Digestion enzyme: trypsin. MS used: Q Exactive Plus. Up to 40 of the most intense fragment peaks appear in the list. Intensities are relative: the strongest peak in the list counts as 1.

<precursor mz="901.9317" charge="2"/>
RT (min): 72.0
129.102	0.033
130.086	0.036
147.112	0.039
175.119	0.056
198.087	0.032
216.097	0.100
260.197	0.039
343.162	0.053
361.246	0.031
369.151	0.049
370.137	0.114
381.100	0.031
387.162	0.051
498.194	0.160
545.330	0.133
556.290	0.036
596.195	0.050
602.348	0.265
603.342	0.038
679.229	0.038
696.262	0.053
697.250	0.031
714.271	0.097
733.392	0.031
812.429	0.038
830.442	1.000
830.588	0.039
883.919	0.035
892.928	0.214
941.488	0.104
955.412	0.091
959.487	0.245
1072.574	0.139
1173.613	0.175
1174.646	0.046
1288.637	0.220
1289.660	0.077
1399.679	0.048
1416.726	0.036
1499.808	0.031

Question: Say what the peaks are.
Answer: 129.102: y(1)-H2O, 130.086: y(1)-NH3, 147.112: y(1), 198.087: b(2)-H2O, 216.097: b(2), 260.197: y(2), 343.162: internal-GPST, 361.246: y(3), 369.151: b(4)-H2O, 370.137: b(4)-NH3, 387.162: b(4), 498.194: b(5)-NH3, 545.330: y(5), 602.348: y(6), 714.271: b(7)-NH3, 733.392: y(7), 812.429: y(8)-H2O, 830.442: y(8), 892.928: precursor-H2O(2+), 941.488: y(9)-H2O, 955.412: b(9)-H2O, 959.487: y(9), 1072.574: y(10), 1173.613: y(11), 1288.637: y(12), 1399.679: y(13)-NH3, 1416.726: y(13)

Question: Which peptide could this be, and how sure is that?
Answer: QSGNQDTLEPMGPSTIK
Estimated probability: 0.99
Other possibilities: n/a

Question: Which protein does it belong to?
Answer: Zinc finger and SCAN domain-containing protein 21 (Zscan21, Q07231), residues 49 to 65.

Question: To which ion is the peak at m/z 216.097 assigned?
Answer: The ion b(2) gives the peak at m/z 216.097; it corresponds to the first 2 residues (QS), charge 1+.

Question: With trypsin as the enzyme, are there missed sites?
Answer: No.